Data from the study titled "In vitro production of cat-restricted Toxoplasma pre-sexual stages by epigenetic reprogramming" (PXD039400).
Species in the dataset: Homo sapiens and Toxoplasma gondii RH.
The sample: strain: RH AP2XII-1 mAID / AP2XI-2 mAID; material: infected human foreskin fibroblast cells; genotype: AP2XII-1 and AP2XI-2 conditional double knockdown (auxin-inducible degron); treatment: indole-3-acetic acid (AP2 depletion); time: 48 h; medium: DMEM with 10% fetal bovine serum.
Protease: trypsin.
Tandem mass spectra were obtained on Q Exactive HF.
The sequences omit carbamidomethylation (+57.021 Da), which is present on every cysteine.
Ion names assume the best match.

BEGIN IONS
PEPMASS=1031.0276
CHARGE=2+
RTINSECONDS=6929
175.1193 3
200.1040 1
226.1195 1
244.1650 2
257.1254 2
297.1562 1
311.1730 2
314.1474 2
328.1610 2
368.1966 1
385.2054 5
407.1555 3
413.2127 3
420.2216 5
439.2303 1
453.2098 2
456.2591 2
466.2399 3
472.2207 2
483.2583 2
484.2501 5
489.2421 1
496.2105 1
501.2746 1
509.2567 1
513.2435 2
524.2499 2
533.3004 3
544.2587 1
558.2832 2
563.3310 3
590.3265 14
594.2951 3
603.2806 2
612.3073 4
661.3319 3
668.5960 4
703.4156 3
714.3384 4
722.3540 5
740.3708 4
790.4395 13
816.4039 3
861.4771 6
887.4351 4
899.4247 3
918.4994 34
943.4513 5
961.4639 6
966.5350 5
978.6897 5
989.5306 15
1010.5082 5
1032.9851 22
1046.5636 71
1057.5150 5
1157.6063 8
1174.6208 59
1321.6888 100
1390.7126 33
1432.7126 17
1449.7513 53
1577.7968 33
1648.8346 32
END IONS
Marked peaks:
175.1193,y1
200.1040,internal AQ
257.1254,internal QQ
314.1474,internal QGAG
328.1610,internal AQQ
413.2127,b6
420.2216,y4
456.2591,a7
466.2399,b7-H2O
484.2501,b7
533.3004,y5
590.3265,y6
594.2951,b8-H2O
612.3073,b8
703.4156,y7
722.3540,b9-H2O
740.3708,b9
790.4395,y8
816.4039,y17-NH3++
861.4771,y9
887.4351,b10
918.4994,y10
989.5306,y11
1046.5636,y12
1157.6063,y13-NH3
1174.6208,y13
1321.6888,y14
1432.7126,y15-NH3
1449.7513,y15
1577.7968,y16
1648.8346,y17
Likeliest peptide: AGVGGAAQQFQGAGASLGLGTSR [0.99]
Modifications: none; Chemical formula: C86H141N29O30; Error: +0.4 ppm; Bonds covered: 15 of 22; Species: Toxoplasma gondii; Measured neutral mass: 2060.041 Da; Stretches of unproven order: A1-A6, G20-S22